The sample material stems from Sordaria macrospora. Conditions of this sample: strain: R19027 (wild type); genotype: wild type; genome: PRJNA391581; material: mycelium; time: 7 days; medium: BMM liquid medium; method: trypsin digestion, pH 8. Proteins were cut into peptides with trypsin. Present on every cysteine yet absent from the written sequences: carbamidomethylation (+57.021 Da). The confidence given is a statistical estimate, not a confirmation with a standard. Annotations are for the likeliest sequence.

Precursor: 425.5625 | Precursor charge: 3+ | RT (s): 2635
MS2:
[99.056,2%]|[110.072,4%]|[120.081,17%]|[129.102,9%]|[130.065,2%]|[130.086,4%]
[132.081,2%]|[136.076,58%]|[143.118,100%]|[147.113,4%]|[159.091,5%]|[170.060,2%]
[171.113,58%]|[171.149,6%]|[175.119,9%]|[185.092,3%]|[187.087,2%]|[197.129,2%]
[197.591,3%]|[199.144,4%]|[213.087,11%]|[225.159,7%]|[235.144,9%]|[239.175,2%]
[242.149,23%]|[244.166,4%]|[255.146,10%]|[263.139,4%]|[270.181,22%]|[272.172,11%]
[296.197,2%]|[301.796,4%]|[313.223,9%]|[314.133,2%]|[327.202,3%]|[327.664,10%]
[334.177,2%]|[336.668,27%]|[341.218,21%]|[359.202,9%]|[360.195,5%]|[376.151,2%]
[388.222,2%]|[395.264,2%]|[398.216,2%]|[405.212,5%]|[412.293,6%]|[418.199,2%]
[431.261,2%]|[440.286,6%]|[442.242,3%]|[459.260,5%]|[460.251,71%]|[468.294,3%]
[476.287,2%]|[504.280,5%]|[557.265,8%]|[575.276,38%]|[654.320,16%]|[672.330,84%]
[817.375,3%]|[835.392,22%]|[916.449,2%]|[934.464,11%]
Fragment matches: 143.12 -> a2 | 672.33 -> y6 | 460.25 -> y4 | 171.11 -> b2 | 136.08 -> immonium Y | 575.28 -> y5 | 336.67 -> y6^2 | 242.15 -> b3 | 270.18 -> internal AVV | 835.39 -> y7 | 341.22 -> b4 | 654.32 -> y6-H2O | 934.46 -> y8 | 272.17 -> y2 | 213.09 -> internal PD | 327.66 -> y6-H2O^2 | 255.15 -> y2-NH3 | 235.14 -> internal VY-CO | 359.20 -> y3 | 313.22 -> a4 | 175.12 -> y1 | 557.27 -> y5-H2O | 440.29 -> b5 | 412.29 -> a5 | 171.15 -> internal VV-CO | 459.26 -> internal VVYP | 263.14 -> internal VY | 199.14 -> internal VV | 817.38 -> y7-H2O | 185.09 -> internal SP | 442.24 -> y4-H2O | 418.20 -> y7^2 | 916.45 -> y8-H2O | 314.13 -> internal PDT | 376.15 -> internal YPD
Candidate: GLAVVYPDTSPR
Confidence in the match: 99%
Mass error: -0.8 ppm | From protein: S-formylglutathione hydrolase (SMACR_02251, A0A8S8ZJR2) | Observed mass: 1273.666 Da